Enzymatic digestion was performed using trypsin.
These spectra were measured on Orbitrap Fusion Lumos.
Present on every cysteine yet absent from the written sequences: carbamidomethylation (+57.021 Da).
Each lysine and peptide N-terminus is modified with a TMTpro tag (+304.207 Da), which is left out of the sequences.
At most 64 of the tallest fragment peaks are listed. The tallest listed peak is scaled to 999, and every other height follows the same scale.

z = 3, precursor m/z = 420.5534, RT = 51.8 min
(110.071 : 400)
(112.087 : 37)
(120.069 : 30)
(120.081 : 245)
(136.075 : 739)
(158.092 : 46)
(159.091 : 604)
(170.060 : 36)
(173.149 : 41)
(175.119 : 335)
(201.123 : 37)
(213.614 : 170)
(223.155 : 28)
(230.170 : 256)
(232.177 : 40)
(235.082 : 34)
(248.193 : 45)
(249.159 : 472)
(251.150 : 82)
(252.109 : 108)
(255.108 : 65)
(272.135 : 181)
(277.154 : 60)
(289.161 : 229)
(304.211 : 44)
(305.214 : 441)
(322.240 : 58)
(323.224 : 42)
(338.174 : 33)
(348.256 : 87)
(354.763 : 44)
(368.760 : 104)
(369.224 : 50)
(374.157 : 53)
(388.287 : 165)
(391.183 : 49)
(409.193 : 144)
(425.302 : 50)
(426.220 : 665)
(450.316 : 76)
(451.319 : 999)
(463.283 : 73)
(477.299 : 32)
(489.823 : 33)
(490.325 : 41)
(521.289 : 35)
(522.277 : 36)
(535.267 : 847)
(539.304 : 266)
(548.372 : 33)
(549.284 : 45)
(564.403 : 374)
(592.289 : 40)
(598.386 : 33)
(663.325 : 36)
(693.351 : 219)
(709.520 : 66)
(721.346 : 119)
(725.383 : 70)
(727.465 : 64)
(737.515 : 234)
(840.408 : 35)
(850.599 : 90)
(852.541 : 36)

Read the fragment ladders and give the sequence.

The neutral mass of the precursor (m/z 420.5534, 3+) is 1258.638 Da.

Take water plus a proton (19.018) as the start and read the y series from the C-terminus:
y1 175.119: +156.101 = R
y2 289.161: +114.042 = N
y3 426.220: +137.059 = H
y4 539.304: +113.084 = L/I
y5 725.383: +186.079 = W
y6 840.408: +115.025 = D
Step from the final y ion to the whole peptide (MH+): 419.24 = D with the terminal +304.21

Reading from the N-terminal end, the b series starts at a proton (1.007):
b2 535.267: +534.260 = possibly D + D, after taking off the terminal +304.21
b3 721.346: +186.079 = W

DDWLHNR, calculated mass 1258.638 Da, is the peptide that was matched. The ladders do not distinguish L from I.

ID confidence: almost certain
What each peak is: 535.267 (b2) | 426.220 (y3) | 159.091 (W immonium) | 305.214 (tag ion) | 110.071 (H immonium) | 175.119 (y1) | 539.304 (y4) | 289.161 (y2) | 693.351 (a3) | 272.135 (y2-17) | 213.614 (y3^2) | 409.193 (y3-17) | 721.346 (b3) | 252.109 (internal HN) | 251.150 (internal LH) | 725.383 (y5) | 158.092 (y1-17) | 112.087 (R-17 immonium) | 522.277 (y4-17) | 521.289 (y4-18) | 840.408 (y6) | 223.155 (internal LH-28)